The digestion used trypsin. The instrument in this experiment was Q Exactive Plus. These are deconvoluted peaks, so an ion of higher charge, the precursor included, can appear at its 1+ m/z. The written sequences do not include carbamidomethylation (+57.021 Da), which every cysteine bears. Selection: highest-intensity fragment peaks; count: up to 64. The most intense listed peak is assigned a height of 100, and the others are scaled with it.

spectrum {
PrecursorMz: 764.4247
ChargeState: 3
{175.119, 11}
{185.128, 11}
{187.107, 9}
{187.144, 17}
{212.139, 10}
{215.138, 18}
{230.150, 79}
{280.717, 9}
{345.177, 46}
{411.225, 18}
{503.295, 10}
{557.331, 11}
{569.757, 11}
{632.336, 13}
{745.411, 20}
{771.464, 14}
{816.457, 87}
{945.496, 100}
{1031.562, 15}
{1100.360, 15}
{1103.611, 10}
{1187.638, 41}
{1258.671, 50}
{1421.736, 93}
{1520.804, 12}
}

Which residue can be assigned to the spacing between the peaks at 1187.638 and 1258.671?
The separation is 71.033, consistent with alanine (A) at residue mass 71.037.

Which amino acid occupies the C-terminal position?
Arginine [R].

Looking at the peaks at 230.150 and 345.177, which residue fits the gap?
Observed difference: 115.027. Matching residue: aspartate (D). Residue mass: 115.027.

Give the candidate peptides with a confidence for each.
TKDVLTLVYANKEALENTIR (0.99)

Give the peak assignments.
y1	175.119
int(AL)	185.128
int(LT-CO)	187.144
b2-H2O	212.139
int(LT)	215.138
b2	230.150
b3	345.177
y4	503.295
b5	557.331
y5	632.336
y6	745.411
b7	771.464
y7	816.457
y8	945.496
y18++	1031.562
y10	1187.638
y11	1258.671
y12	1421.736
y13	1520.804

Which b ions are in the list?
b2, b3, b5 and b7.

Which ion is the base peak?
The peak at m/z 945.496 comes from y8, that is, the last 8 residues (EALENTIR), charge 1+.

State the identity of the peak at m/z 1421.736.
m/z 1421.736 is due to y12, that is, the last 12 residues (YANKEALENTIR), charge 1+.